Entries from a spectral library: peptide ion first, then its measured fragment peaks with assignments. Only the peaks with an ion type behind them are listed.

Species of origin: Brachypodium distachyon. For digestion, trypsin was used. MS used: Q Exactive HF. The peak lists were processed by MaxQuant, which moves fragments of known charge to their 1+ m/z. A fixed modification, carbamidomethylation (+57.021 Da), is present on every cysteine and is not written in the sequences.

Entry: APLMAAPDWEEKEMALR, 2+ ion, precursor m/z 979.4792
BEGIN PEAKS
  141.102 = 87 [a2]
  169.097 = 162 [b2]
  175.119 = 78 [y1]
  183.150 = 62 [PL-28 internal]
  211.144 = 105 [PL internal]
  264.171 = 53 [b3-18]
  274.123 = 33 [MAA internal]
  282.182 = 228 [b3]
  385.227 = 58 [a4]
  413.221 = 209 [b4]
  456.261 = 95 [a5]
  484.258 = 302 [b5]
  490.281 = 32 [y4]
  527.300 = 62 [a6]
  555.298 = 202 [b6]
  1191.582 = 73 [y9]
  1403.664 = 1000 [y11]
END PEAKS
Est. probability: 99%

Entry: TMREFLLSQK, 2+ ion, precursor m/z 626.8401
BEGIN PEAKS
  120.081 = 271 [F immonium]
  129.102 = 1000 [y1-18]
  130.086 = 344 [y1-17]
  147.113 = 596 [y1]
  258.144 = 197 [y2-17]
  362.202 = 223 [y3]
  618.332 = 75 [parent-17^2]
  665.306 = 59 [b5]
  778.388 = 249 [b6]
  863.477 = 75 [a7]
  891.470 = 405 [b7]
  978.508 = 161 [b8]
END PEAKS
Est. probability: 99%